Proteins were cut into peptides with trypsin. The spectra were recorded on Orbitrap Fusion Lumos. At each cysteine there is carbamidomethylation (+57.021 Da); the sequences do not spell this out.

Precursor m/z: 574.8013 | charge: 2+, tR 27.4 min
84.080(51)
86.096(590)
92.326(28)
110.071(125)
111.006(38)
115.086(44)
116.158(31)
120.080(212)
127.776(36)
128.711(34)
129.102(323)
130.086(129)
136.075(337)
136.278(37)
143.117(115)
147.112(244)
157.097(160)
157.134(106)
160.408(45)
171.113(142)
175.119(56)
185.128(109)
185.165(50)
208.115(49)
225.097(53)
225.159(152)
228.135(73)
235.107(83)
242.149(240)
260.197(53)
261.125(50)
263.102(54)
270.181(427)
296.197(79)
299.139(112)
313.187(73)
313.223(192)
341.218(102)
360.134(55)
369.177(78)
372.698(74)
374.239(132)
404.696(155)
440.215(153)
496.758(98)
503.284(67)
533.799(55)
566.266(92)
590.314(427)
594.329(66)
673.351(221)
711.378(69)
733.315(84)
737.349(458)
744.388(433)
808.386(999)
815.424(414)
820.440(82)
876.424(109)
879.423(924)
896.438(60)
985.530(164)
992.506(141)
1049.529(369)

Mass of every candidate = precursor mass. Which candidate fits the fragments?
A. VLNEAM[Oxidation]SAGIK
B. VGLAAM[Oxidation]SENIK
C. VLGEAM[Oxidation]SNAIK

B

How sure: very high, 99%
Peaks accounted for:
147.112  y1
260.197  y2
374.239  y3
503.284  y4
590.314  y5
737.349  y6
369.177  y6 2+
808.386  y7
404.696  y7 2+
879.423  y8
440.215  y8 2+
992.506  y9
496.758  y9 2+
1049.529  y10
157.097  b2
270.181  b3
341.218  b4
130.086  y1-NH3
673.351  y6-CH4SO
744.388  y7-CH4SO
372.698  y7-CH4SO 2+
815.424  y8-CH4SO
985.530  y10-CH4SO
129.102  a2
313.223  a4
143.117  int(GL-CO)
157.134  int(LA-CO)
171.113  int(GL)
185.128  int(LA)
228.135  int(NI)
242.149  int(GLA)
313.187  int(GLAA)
84.080  K-NH3 immonium
86.096  L/I immonium